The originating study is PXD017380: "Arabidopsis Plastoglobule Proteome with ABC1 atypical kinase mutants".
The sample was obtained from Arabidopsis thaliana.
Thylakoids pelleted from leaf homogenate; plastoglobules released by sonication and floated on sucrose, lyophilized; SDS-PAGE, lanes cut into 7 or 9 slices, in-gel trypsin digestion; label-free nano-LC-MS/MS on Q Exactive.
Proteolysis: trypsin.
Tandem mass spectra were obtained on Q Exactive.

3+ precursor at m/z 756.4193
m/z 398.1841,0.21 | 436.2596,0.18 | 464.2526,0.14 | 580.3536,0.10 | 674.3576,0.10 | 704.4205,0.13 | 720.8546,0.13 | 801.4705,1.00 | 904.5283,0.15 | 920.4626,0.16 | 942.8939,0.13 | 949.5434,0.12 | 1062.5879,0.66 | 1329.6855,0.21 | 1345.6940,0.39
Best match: QPVGVVGAITPWNFPLAMITR
Reliability: 90%
Close rivals: none
Modified residues: none | Precursor mass error: +2.8 ppm | Explained intensity: 73% | Order not fixed by the main ion series: Q1-V6, G7-T10, P11-W12, N13-F14, L16-R21
What each peak is:
m/z 398.1841,0.21 internal PWN | 436.2596,0.18 unknown | 464.2526,0.14 b5-NH3 | 580.3536,0.10 b6 | 674.3576,0.10 unknown | 704.4205,0.13 y6 | 720.8546,0.13 unknown | 801.4705,1.00 y7 | 904.5283,0.15 b10-H2O | 920.4626,0.16 unknown | 942.8939,0.13 unknown | 949.5434,0.12 unknown | 1062.5879,0.66 y9 | 1329.6855,0.21 unknown | 1345.6940,0.39 y11